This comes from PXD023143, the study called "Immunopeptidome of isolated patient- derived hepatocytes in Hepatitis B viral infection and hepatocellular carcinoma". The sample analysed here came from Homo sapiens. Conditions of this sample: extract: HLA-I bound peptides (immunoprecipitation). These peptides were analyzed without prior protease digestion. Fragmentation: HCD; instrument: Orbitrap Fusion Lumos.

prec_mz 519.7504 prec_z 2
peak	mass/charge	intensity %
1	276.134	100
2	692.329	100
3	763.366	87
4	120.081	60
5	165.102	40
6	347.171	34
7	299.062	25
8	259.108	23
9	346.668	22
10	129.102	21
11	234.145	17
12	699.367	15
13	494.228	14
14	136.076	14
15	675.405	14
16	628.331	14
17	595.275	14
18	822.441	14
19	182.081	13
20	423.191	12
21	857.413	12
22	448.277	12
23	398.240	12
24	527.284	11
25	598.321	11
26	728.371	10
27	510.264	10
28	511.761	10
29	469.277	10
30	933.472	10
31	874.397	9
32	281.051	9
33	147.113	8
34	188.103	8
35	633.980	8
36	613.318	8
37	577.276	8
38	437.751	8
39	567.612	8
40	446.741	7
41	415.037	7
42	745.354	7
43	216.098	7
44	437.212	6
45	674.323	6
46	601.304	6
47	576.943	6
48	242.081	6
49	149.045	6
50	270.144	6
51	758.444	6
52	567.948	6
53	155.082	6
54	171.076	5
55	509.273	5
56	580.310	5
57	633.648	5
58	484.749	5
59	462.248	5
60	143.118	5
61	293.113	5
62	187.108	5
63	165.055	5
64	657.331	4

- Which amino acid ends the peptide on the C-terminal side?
  Methionine (M).

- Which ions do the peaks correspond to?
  [(120.081, "Imm-F"), (259.108, "b2-NH3"), (270.144, "int. APT"), (276.134, "b2"), (346.668, "y6^2"), (347.171, "b3"), (398.240, "int. PTAK"), (423.191, "y3"), (437.212, "y8-H2O^2"), (494.228, "y4"), (527.284, "int. PTAKE"), (595.275, "y5"), (628.331, "y6-CH4SO"), (674.323, "y6-H2O"), (692.329, "y6"), (699.367, "y7-CH4SO"), (745.354, "y7-H2O"), (763.366, "y7"), (874.397, "y8-NH3")]

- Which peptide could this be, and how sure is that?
  FQAPTAKEM[Oxidation]
Conf.: 99%

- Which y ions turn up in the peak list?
  y3, y4, y5, y6 and y7.

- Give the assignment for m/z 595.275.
  The ion at m/z 595.275 is y5, corresponding to the last 5 residues (TAKEM), charge 1+.